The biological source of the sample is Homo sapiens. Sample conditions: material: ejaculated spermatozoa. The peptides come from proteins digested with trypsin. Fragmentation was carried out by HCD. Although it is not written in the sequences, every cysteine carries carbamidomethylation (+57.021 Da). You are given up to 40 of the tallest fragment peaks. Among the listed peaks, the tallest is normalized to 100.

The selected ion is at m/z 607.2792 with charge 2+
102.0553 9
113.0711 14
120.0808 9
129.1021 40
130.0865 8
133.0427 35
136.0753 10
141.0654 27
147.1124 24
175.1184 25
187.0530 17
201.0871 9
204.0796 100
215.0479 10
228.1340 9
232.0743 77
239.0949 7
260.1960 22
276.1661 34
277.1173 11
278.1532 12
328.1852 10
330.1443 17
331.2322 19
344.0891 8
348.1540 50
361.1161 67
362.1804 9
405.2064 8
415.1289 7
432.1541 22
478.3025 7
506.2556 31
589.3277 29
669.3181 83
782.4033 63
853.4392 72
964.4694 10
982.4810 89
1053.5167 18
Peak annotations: [(175.1184, "y1 +R"), (276.1661, "y2 +T"), (405.2064, "y3 +E"), (506.2556, "y4 +T"), (669.3181, "y5 +Y"), (782.4033, "y6 +L"), (853.4392, "y7 +A"), (982.4810, "y8 +E"), (1053.5167, "y9 +A"), (232.0743, "b2 +CA"), (361.1161, "b3 +E"), (432.1541, "b4 +A"), (964.4694, "y8-H2O"), (133.0427, "a1"), (204.0796, "a2"), (201.0871, "int(AE)"), (102.0553, "Imm-E"), (136.0753, "Imm-Y")]
Ranking: {"CAEALYTETR": 0.99}
Calculated monoisotopic mass: 1212.5445 Da | Precursor mass error: -0.5 ppm | Intensity explained: 68% | Bond coverage: 9 of 9 | Species: Homo sapiens | Observed mass: 1212.544 Da | Residues whose order the peaks leave open: none